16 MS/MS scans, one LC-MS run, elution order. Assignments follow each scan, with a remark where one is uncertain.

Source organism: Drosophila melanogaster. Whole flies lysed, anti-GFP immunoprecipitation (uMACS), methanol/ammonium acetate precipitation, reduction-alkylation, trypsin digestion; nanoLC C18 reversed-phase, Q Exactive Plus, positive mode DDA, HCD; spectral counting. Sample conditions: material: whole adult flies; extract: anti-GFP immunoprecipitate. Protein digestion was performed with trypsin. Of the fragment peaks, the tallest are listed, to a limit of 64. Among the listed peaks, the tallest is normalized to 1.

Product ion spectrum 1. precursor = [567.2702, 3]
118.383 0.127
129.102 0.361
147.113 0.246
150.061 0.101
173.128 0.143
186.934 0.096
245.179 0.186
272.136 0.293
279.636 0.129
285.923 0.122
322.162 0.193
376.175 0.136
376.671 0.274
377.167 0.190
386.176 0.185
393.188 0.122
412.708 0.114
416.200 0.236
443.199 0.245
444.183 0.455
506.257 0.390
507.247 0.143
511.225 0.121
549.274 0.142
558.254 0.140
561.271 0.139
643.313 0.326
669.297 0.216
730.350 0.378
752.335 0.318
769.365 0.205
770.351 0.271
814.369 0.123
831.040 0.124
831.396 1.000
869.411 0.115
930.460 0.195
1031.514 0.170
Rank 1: RN[Deamidated]DGPQTVTSHGQSSK
Assignment confidence: moderate
Other contenders: RNDGPQ[Deamidated]TVTSHGQSSK, very weak
Marked peaks, taking the likeliest candidate: 831.40 y8 | 444.18 b4 | 506.26 y5 | 730.35 y7 | 129.10 y1-H2O | 643.31 y6 | 752.34 b7-H2O | 272.14 b2 | 376.67 b7-H2O^2+ | 770.35 b7 | 147.11 y1 | 416.20 y8^2+ | 669.30 b6 | 930.46 y9 | 322.16 y6^2+ | 377.17 b7-NH3^2+ | 1031.51 y10 | 561.27 p-H2O^3+ | 814.37 y8-NH3 | 869.41 b8

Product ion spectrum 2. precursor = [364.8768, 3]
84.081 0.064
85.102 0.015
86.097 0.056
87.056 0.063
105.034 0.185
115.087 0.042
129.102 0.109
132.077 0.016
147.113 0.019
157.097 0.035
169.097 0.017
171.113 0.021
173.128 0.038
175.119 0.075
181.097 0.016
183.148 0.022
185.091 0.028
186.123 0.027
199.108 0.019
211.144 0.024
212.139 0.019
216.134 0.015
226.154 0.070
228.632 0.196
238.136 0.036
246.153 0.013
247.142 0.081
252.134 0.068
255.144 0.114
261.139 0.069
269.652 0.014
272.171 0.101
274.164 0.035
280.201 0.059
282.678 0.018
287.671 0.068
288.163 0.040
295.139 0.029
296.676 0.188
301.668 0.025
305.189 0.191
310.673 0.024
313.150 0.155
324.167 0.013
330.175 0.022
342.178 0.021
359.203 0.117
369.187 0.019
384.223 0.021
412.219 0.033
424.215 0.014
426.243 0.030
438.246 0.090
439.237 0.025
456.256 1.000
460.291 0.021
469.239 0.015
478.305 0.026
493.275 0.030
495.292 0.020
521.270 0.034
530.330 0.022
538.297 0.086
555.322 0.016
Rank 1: PKPTNVPSPR
Assignment confidence: very strong
Other contenders: none found
Chemical formula: C48H81N15O14
Calculated monoisotopic mass: 1091.6087 Da
Source protein: LD47970p (anon-WO0172774.58, Q9VTZ7)
Order not shown by the fragments: P1-K2, P3-N5
Marked peaks: 456.26 y4 | 228.63 y4^2+ | 313.15 internal-PTN | 359.20 y3 | 255.14 y2-NH3 | 272.17 y2 | 438.25 y4-H2O | 538.30 b5 | 175.12 y1 | 226.15 b2 | 261.14 b5-NH3^2+ | 84.08 imm K-NH3 | 87.06 imm N | 157.10 internal-PS-CO | 521.27 b5-NH3 | 412.22 internal-PTNV | 295.14 internal-PTN-H2O | 185.09 internal-PS | 310.67 b6-NH3^2+ | 342.18 y3-NH3 | 171.11 internal-PT-CO | 199.11 internal-PT | 181.10 internal-PT-H2O | 555.32 y5 | 269.65 b5^2+

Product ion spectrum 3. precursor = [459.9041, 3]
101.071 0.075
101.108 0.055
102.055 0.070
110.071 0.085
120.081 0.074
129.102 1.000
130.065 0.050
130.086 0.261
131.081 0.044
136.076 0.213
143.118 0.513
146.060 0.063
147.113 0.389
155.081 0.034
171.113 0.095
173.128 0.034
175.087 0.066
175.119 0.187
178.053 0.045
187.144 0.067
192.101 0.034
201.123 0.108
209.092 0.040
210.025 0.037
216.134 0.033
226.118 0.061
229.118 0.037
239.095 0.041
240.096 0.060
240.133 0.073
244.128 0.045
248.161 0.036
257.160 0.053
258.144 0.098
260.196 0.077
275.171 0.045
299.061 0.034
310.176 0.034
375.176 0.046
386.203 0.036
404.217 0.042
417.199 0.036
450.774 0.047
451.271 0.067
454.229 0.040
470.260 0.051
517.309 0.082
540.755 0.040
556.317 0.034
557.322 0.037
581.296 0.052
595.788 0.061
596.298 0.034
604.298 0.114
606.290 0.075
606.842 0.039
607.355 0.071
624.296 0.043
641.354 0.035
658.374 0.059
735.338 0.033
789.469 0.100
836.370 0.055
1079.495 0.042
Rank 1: GLKDKTEW[Oxidation]EQK
Assignment confidence: strong
Other contenders: none found
Chemical formula: C60H96N16O21
Calculated monoisotopic mass: 1376.6936 Da
Source protein: High mobility group protein Z (HmgZ, Q06943)
Order not shown by the fragments: G1-L2, D4-K5
Marked peaks: 129.10 y1-H2O | 143.12 a2 | 147.11 y1 | 130.09 y1-NH3 | 604.30 y9^2+ | 258.14 y2-NH3 | 171.11 b2 | 606.29 y4 | 101.07 imm Q | 102.06 imm E | 595.79 y9-NH3^2+ | 836.37 y6 | 101.11 imm K | 257.16 y2-H2O | 275.17 y2 | 1079.50 y8 | 404.22 y3 | 454.23 p-NH3^3+ | 386.20 y3-H2O | 735.34 y5

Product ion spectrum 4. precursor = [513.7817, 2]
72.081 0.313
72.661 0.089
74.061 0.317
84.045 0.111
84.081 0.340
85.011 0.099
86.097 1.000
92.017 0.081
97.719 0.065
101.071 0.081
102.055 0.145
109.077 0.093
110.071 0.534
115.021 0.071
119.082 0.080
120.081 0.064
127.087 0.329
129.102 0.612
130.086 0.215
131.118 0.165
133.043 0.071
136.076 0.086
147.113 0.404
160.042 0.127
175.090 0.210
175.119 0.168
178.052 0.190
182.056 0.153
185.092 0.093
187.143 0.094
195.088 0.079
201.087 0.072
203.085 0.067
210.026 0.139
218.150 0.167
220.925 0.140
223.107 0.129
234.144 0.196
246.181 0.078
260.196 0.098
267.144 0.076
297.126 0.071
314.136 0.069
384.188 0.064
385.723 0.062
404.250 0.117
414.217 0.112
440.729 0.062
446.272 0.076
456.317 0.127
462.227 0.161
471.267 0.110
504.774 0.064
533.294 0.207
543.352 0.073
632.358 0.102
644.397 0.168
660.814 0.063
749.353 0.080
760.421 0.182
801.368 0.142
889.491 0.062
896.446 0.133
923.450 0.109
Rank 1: LH[Oxidation]GAVESVAK
Assignment confidence: moderate
Other contenders: none found
Marked peaks: 86.10 imm L/I | 129.10 y1-H2O | 110.07 imm H | 147.11 y1 | 84.08 imm K-NH3 | 72.08 imm V | 130.09 y1-NH3 | 533.29 y5 | 760.42 y8 | 218.15 y2 | 102.06 imm E | 896.45 y9-NH3 | 404.25 y4 | 84.05 imm E-H2O | 632.36 y6 | 267.14 b2 | 504.77 p-H2O^2+ | 440.73 b9^2+

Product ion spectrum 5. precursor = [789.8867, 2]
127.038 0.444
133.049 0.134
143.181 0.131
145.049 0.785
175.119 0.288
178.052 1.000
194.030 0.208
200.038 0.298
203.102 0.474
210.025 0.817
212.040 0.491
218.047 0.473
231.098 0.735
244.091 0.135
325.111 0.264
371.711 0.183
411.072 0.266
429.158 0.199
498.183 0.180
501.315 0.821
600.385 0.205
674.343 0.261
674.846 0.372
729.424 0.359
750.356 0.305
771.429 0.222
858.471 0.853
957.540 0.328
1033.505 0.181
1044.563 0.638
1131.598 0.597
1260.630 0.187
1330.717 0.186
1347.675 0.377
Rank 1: TESESSVEEVPTKR picked at isotope +1
Assignment confidence: very strong
Other contenders: none found
Chemical formula: C64H108N18O28
Calculated monoisotopic mass: 1576.7580 Da
Order not shown by the fragments: T1-E2, P11-K13
Marked peaks: 858.47 y7 | 501.32 y4 | 231.10 b2 | 1044.56 y9 | 1131.60 y10 | 203.10 a2 | 1347.68 y12 | 674.85 y12^2+ M+1 | 729.42 y6 | 957.54 y8 | 175.12 y1 | 674.34 y12^2+ | 600.39 y5 | 429.16 b4-H2O | 1260.63 y11

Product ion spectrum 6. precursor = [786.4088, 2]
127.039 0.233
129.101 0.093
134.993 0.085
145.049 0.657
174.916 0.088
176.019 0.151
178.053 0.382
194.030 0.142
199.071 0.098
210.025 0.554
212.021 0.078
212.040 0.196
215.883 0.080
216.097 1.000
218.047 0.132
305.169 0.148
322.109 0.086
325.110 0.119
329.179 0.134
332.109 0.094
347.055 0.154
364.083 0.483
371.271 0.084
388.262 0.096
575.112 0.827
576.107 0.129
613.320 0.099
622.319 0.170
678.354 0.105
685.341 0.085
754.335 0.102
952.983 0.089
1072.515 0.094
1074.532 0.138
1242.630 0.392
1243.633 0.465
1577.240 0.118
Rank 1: SQLPATSTTATVHEK picked at isotope +1
Assignment confidence: strong
Other contenders: none found
Chemical formula: C66H111N19O25
Calculated monoisotopic mass: 1569.7999 Da
Source protein: Ankyrin 2, isoform U (Ank2, M9MRX4)
Order not shown by the fragments: S1-Q2, P4-A5, T6-S7, T8-A10, T11-K15
Marked peaks: 216.10 b2 | 1243.63 y12 M+1 | 1242.63 y12 | 1074.53 y10 | 329.18 b3 | 678.35 y13^2+ | 613.32 y5 | 199.07 b2-NH3 | 129.10 y1-H2O | 685.34 b7

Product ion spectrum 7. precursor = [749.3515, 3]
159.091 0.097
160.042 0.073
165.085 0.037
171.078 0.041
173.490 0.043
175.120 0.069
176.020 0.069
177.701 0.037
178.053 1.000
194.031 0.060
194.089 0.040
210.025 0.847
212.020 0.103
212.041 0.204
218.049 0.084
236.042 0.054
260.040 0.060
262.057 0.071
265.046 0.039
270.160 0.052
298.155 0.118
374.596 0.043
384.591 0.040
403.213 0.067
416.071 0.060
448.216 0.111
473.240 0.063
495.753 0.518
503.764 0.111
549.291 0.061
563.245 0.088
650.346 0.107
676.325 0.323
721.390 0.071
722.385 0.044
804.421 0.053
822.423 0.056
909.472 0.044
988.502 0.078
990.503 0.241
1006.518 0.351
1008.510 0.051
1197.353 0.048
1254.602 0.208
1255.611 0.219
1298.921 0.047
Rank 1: ADSTETETTTTTPSTATTATTR picked at isotope +1
Assignment confidence: strong
Other contenders: none found
Chemical formula: C88H149N25O43
Calculated monoisotopic mass: 2244.0241 Da
Order not shown by the fragments: A1-T12, T18-T21
Marked peaks: 1006.52 y10 | 503.76 y10^2+ | 650.35 y6 | 988.50 y10-H2O | 721.39 y7 | 175.12 y1 | 403.21 y8-NH3^2+ | 549.29 y5 | 822.42 y8 | 804.42 y8-H2O | 909.47 y9

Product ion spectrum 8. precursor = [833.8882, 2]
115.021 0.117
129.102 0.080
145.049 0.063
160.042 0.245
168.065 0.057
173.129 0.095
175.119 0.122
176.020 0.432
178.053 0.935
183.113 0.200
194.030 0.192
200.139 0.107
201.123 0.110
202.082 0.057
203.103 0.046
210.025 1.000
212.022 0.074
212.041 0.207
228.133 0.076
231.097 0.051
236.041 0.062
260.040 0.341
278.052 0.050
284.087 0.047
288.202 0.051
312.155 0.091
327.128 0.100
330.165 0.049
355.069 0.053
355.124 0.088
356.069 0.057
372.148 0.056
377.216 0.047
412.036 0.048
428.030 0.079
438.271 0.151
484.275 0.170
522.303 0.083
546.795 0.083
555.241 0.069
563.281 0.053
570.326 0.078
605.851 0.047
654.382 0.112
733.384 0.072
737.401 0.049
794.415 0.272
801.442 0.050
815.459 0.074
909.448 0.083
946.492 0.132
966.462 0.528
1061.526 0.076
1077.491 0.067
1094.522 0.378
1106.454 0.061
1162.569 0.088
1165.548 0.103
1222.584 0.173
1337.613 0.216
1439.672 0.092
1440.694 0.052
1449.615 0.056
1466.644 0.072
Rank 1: VTEN[Deamidated]GAQGDGNTSFLR
Assignment confidence: strong
Other contenders: none found
Chemical formula: C68H107N21O28
Calculated monoisotopic mass: 1665.7594 Da
Order not shown by the fragments: V1-T2, N11-T12, S13-F14
Marked peaks: 966.46 y9 | 1094.52 y10 | 794.42 y7 | 1337.61 y13 | 183.11 b2-H2O | 1222.58 y12 | 175.12 y1 | 201.12 b2 | 1165.55 y11 | 173.13 a2 | 312.16 b3-H2O | 522.30 y4 | 909.45 y8 | 1466.64 y14 | 555.24 b6-H2O | 1077.49 y10-NH3 | 372.15 internal-N[Deamidated]GAQ | 1449.62 y14-NH3 | 288.20 y2 | 330.17 b3 | 737.40 y6

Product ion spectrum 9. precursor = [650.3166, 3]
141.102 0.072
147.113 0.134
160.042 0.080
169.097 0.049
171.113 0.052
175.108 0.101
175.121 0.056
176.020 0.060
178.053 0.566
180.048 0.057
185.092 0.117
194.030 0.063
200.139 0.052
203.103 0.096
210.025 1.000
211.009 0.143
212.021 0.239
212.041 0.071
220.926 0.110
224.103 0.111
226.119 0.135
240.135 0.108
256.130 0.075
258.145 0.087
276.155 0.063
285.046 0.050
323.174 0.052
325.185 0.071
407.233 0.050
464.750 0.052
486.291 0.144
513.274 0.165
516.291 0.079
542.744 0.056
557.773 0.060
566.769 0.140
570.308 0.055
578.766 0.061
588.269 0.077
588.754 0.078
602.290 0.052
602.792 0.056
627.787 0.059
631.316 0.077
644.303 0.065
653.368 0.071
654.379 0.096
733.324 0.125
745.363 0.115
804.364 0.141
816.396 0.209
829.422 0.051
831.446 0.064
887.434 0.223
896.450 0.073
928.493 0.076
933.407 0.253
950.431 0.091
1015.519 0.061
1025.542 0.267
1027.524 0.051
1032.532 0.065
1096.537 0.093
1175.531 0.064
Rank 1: FRNEADAEKAANDLNNR picked at isotope +1
Assignment confidence: very strong
Other contenders: none found
Chemical formula: C79H126N28O30
Calculated monoisotopic mass: 1946.9195 Da
Source protein: Splicing factor U2af 38 kDa subunit (U2af38, Q94535)
Order not shown by the fragments: F1-D6, L14-N16
Marked peaks: 933.41 b8 | 887.43 y8 | 816.40 y7 | 804.36 b7 | 566.77 b10^2+ | 733.32 b6 | 745.36 y6 | 516.29 y4 | 631.32 y5 | 644.30 p-NH3^3+ | 1015.52 y9 | 557.77 b10-H2O^2+ | 602.79 b11^2+ M+1 | 175.12 y1 | 602.29 b11^2+

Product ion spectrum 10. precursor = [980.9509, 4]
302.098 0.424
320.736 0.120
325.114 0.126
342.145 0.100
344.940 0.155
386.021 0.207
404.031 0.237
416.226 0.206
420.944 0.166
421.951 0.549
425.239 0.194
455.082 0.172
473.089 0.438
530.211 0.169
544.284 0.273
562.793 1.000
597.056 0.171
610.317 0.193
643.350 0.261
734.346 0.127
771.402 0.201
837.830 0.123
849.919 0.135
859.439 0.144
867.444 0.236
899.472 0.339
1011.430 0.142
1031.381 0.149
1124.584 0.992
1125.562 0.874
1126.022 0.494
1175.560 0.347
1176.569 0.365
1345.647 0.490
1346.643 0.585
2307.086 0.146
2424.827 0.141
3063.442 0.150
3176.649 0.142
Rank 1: DGEVEGEDAESSAQQQQQQAAPIVDGQPQQQVQSGPR picked at isotope +1
Assignment confidence: very weak
Other contenders: DGEVEGEDAESSAQQQQQQ[Deamidated]AAPIVDGQPQQQVQSGPR, very weak; DGEVEGEDAESSAQQ[Deamidated]QQQQAAPIVDGQPQQQVQSGPR, very weak; DGEVEGEDAESSAQQQ[Deamidated]QQQAAPIVDGQPQQQVQSGPR, very weak
Marked peaks, taking the likeliest candidate: 562.79 y10^2+ | 1124.58 y10 | 302.10 b3 | 899.47 y8 | 544.28 y5 | 643.35 y6 | 867.44 y16^2+ | 416.23 y4 | 771.40 y7 | 425.24 internal-PIVD | 610.32 internal-PIVDGQ | 530.21 b5 | 1031.38 b10

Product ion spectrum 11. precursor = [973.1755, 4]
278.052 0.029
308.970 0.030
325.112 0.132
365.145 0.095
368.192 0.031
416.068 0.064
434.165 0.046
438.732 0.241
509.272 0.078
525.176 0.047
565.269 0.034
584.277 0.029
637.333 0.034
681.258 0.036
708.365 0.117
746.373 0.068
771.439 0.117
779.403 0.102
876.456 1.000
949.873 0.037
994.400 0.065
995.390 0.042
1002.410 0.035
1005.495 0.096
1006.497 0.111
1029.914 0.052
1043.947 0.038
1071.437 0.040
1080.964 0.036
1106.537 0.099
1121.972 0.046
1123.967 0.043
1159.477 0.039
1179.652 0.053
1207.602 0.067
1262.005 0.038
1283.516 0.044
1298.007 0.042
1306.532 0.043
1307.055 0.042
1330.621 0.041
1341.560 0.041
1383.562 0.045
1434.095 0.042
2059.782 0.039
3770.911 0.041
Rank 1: NSYC[Carbamidomethyl]VGMQEPEGYSEHHSTSSTAAATTEPAAQSQFK picked at isotope +1
Assignment confidence: strong
Other contenders: none found
Chemical formula: C162H242N46O62S2
Calculated monoisotopic mass: 3887.6639 Da
Source protein: Pre-mRNA-splicing factor Slu7 (Slu7, Q9VAQ7)
Order not shown by the fragments: N1-Y3, V5-G6, M7-A25, S33-K36
Marked peaks: 876.46 y8 | 438.73 y8^2+ | 708.37 y6 | 1006.50 y9 M+1 | 779.40 y7 | 1106.54 y10 | 1005.50 y9 | 365.15 b3 | 509.27 y4 | 1207.60 y11 | 994.40 b17-H2O^2+ | 525.18 b4 | 1383.56 b26-NH3^2+ | 1434.10 b27-NH3^2+ | 1341.56 b25^2+ | 1262.01 b23-NH3^2+ | 681.26 b6 | 637.33 y5 | 368.19 internal-PAAQ

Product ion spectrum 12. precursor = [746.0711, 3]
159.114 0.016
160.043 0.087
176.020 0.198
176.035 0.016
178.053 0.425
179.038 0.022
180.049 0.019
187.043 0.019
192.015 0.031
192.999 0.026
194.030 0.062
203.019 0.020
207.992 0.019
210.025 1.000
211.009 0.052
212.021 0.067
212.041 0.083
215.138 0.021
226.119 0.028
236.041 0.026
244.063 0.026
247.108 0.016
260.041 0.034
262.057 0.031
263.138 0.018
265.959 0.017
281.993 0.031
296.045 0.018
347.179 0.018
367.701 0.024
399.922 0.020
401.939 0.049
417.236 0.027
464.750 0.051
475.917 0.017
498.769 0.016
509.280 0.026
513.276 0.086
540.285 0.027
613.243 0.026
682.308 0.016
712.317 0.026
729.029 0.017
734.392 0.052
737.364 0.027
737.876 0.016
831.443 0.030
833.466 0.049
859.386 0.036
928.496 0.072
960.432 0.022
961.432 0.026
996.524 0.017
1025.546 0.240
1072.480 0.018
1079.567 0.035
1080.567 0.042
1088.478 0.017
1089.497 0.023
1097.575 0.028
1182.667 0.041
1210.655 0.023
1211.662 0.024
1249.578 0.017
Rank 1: none found

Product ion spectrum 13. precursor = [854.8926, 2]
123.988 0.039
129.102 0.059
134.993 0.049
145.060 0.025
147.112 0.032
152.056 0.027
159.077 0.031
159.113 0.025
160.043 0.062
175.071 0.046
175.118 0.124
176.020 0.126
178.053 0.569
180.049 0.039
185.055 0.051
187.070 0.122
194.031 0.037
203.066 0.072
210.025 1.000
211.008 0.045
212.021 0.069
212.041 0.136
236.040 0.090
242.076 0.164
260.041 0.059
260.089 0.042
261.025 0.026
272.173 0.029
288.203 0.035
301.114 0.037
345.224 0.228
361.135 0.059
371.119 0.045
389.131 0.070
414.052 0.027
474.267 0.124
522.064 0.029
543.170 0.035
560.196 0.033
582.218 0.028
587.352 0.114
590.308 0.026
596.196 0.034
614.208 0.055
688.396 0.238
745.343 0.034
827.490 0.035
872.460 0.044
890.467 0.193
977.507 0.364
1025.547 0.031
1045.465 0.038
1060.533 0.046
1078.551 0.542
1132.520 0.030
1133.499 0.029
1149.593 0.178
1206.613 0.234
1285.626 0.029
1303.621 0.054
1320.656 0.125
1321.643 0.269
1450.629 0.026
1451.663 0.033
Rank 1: DSGENGATSW[Oxidation]TLEGLR
Assignment confidence: strong
Other contenders: none found
Chemical formula: C70H109N21O29
Calculated monoisotopic mass: 1707.7700 Da
Source protein: RNA polymerase II transcriptional coactivator (Ssb-c31a, Q9VLR5)
Order not shown by the fragments: D1-S2
Marked peaks: 1078.55 y9 | 977.51 y8 | 688.40 y6 | 1206.61 y11 | 345.22 y3 | 890.47 y7 | 1149.59 y10 | 242.08 b3-H2O | 1320.66 y12 | 474.27 y4 | 175.12 y1 | 187.07 internal-GE | 587.35 y5 | 203.07 b2 | 389.13 b4 | 361.14 a4 | 614.21 b7-NH3 | 1303.62 y12-NH3 | 185.06 b2-H2O | 1060.53 y9-H2O | 175.07 a2 | 371.12 b4-H2O | 872.46 y7-H2O | 260.09 b3 | 301.11 internal-GEN | 543.17 b6-NH3 | 288.20 y2 | 745.34 y14-NH3^2+ | 560.20 b6 | 159.08 internal-GE-CO | 145.06 internal-SG

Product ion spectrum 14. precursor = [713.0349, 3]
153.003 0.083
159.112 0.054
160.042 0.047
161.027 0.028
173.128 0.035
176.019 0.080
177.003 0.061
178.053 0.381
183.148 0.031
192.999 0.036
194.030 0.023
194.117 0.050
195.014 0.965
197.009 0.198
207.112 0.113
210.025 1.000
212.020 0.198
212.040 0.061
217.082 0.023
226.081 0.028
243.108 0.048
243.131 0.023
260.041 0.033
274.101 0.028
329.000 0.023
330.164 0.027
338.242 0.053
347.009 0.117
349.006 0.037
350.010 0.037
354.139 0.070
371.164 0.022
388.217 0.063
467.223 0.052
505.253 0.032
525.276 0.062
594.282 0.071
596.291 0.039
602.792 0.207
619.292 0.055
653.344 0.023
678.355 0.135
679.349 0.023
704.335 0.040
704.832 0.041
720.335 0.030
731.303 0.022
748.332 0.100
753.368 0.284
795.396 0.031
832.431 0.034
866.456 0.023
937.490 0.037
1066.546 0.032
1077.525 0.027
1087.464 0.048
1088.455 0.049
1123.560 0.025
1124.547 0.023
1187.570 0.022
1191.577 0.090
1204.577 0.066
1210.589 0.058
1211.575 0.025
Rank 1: QNQILESISGEAIPMHGPSK picked at isotope +1
Assignment confidence: strong
Other contenders: none found
Chemical formula: C91H150N26O31S
Calculated monoisotopic mass: 2135.0681 Da
Source protein: Protein cup (cup, Q9VMA3)
Order not shown by the fragments: Q1-N2, I4-I8, P14-M15, G17-K20
Marked peaks: 753.37 y7 | 354.14 b3-NH3 | 388.22 y4 | 525.28 y5 | 1210.59 y12 | 467.22 b4-NH3 | 243.11 b2 | 937.49 y9 | 1066.55 y10 | 795.40 b7-H2O | 226.08 b2-NH3 | 1123.56 y11 | 866.46 y8 | 653.34 y13-H2O^2+ | 371.16 b3

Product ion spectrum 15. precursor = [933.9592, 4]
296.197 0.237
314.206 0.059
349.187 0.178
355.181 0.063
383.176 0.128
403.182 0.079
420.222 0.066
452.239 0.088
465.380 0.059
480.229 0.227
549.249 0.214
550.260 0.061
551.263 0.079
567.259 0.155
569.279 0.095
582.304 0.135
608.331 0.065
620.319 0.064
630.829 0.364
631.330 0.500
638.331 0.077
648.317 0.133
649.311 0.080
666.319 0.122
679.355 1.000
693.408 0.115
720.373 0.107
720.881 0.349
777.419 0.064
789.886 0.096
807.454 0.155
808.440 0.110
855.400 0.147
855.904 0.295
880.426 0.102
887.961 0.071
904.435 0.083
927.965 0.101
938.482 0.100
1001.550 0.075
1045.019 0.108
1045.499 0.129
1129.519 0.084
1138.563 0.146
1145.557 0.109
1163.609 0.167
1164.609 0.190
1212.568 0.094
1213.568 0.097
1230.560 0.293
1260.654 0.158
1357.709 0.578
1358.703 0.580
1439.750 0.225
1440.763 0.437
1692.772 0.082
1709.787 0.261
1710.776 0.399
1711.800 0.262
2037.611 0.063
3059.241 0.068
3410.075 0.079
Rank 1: ELTPGHAHMQQPPPGMPPPGMSVPPPQMGGPPPNLR picked at isotope +1
Assignment confidence: strong
Other contenders: none found
Chemical formula: C164H255N47O45S4
Calculated monoisotopic mass: 3730.7993 Da
Source protein: Factor interacting with poly(A) polymerase 1 (Fip1, Q9VN31)
Order not shown by the fragments: E1-Q11, P12-G15, P17-V23, P26-Q27, P31-R36
Marked peaks: 679.36 y13^2+ | 1358.70 y13 M+1 | 1357.71 y13 | 631.33 y12^2+ M+1 | 1440.76 y14-NH3 M+1 | 1710.78 b16 M+1 | 630.83 y12^2+ | 720.88 y14-NH3^2+ M+1 | 855.90 b16^2+ M+1 | 1230.56 b11 | 1709.79 b16 | 480.23 internal-PPPGM | 1439.75 y14-NH3 | 1164.61 y11 M+1 | 349.19 internal-PPPG | 1163.61 y11 | 1260.65 y12 | 807.45 y8 | 567.26 internal-PPPGMS | 855.40 b16^2+ | 582.30 y11^2+ | 383.18 internal-PPGM | 693.41 y6 | 1145.56 y23-H2O^2+ | 720.37 y14-NH3^2+ | 938.48 y9 | 1213.57 b11-H2O M+1 | 789.89 b15^2+ | 569.28 internal-PPGMSV | 1212.57 b11-H2O | 1129.52 b22-H2O^2+ | 1692.77 b16-NH3 | 403.18 internal-GHAH | 551.26 internal-PPPQM | 420.22 internal-QPPP

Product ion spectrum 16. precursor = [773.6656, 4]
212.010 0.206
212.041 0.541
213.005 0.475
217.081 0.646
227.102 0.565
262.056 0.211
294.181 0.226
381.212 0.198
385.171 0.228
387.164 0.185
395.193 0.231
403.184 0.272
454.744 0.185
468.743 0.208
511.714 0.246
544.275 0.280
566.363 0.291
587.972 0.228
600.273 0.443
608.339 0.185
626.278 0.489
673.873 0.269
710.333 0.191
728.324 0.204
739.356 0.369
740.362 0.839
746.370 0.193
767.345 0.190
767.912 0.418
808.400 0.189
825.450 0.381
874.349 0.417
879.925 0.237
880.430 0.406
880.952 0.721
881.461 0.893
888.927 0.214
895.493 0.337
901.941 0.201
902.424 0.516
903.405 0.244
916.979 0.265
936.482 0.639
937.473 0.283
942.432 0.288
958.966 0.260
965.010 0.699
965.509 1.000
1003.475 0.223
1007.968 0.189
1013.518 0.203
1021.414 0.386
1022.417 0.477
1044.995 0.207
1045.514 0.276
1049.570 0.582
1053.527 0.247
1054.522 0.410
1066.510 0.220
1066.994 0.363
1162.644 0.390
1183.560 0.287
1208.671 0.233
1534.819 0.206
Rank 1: KPEEQQPVILPAPEPTEPSKPEVYFIK picked at isotope +1
Assignment confidence: strong
Other contenders: none found
Chemical formula: C144H224N32O43
Calculated monoisotopic mass: 3089.6325 Da
Order not shown by the fragments: K1-Q6, P7-V8, P11-A12, P13-E14, P15-K20, P21-K27
Marked peaks: 965.51 y17^2+ M+1 | 881.46 y15^2+ M+1 | 740.36 b6 | 880.95 y15^2+ | 965.01 y17^2+ | 936.48 b8 | 1049.57 b9 | 767.91 y13^2+ | 1162.64 b10 | 895.49 y7 | 395.19 internal-PAPE | 468.74 b8^2+ | 1534.82 y13